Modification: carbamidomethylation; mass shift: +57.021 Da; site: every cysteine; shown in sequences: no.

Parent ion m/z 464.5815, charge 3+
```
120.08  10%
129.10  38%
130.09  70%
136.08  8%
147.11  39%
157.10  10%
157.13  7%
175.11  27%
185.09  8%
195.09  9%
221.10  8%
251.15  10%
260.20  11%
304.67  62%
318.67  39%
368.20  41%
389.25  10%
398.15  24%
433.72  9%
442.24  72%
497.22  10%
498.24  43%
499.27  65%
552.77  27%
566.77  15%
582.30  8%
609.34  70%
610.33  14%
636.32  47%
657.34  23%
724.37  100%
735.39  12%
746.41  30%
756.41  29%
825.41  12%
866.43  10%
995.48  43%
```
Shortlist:
* RGLDGHVMEHLK (99%)
PTMs: none | Monoisotopic mass: 1390.7140 Da | Share of listed intensity explained: 62% | Cleavages seen: 8 of 11 | Precursor neutral mass: 1390.723 Da
Ion assignments:
ion	m/z
b4	442.24
y1-NH3	130.09
b5	499.27
b6	636.32
b9^2	498.24
b9	995.48
b7^2	368.20
b6^2	318.67
y1	147.11
y1-H2O	129.10
y6	756.41
int(MEH)	398.15
y5	657.34
b10^2	566.77
b7	735.39
y2	260.20
int(HVME)	497.22
b8	866.43
int(HL)	251.15
b8^2	433.72
int(GH)	195.09

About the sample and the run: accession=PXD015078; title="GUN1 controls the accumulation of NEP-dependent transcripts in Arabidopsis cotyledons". Material from Arabidopsis thaliana was analysed. The sample: strain: Col-0; genotype: wild type; material: seedlings (cotyledons); treatment: lincomycin; time: 6 days after sowing; extract: soluble protein fraction. Cleaved with trypsin. Measurements were performed with Q Exactive as the instrument.